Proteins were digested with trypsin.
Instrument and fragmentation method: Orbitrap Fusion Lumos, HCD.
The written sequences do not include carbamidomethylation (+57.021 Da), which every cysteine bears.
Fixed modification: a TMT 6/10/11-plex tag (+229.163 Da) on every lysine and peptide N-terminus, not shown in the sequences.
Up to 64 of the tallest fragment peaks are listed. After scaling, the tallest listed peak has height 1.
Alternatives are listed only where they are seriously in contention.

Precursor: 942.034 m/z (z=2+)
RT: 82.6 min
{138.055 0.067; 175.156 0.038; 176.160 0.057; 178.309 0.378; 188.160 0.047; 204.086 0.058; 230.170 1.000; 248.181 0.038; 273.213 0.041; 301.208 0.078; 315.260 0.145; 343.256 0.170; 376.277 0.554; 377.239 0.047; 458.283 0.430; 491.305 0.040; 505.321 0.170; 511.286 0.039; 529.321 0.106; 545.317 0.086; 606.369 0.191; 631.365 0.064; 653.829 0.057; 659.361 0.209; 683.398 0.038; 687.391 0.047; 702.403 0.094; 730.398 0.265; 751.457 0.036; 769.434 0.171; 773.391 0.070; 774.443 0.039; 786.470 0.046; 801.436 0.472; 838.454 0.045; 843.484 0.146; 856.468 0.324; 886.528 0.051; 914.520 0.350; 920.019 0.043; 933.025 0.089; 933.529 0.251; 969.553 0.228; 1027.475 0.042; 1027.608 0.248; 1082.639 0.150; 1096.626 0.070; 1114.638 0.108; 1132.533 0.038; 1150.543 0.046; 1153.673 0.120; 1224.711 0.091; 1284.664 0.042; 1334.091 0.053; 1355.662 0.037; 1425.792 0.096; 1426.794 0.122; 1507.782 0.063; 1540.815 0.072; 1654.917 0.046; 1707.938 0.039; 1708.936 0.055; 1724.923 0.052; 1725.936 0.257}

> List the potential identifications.
LDSNAALLSYTEK, 0.99

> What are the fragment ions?
tag ion = 230.170; a1 = 315.260; b1 = 343.256; y1 = 376.277; b2 = 458.283; y2 = 505.321; b3 = 545.317; y3 = 606.369; a4 = 631.365; b4 = 659.361; a5 = 702.403; b5 = 730.398; y4 = 769.434; b6 = 801.436; y5-H2O = 838.454; y5 = 856.468; a7 = 886.528; b7 = 914.520; precursor-H2O++ = 933.025; precursor-NH3++ = 933.529; y6 = 969.553; b8 = 1027.608; y7 = 1082.639; b9-H2O = 1096.626; b9 = 1114.638; y8 = 1153.673; y9 = 1224.711; y11 = 1425.792; y11 isotope = 1426.794; b12 = 1507.782; y12 = 1540.815

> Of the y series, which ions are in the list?
y1, y2, y3, y4, y5, y6, y7, y8, y9, y11 and y12.

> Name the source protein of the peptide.
Peroxisomal isocitrate dehydrogenase [NADP] (ICDH, Q9SLK0), residues 347 to 359; it is shared, with other genes numbering 2.

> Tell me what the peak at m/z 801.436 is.
The ion at m/z 801.436 is b6, corresponding to the first 6 residues (LDSNAA), charge 1+.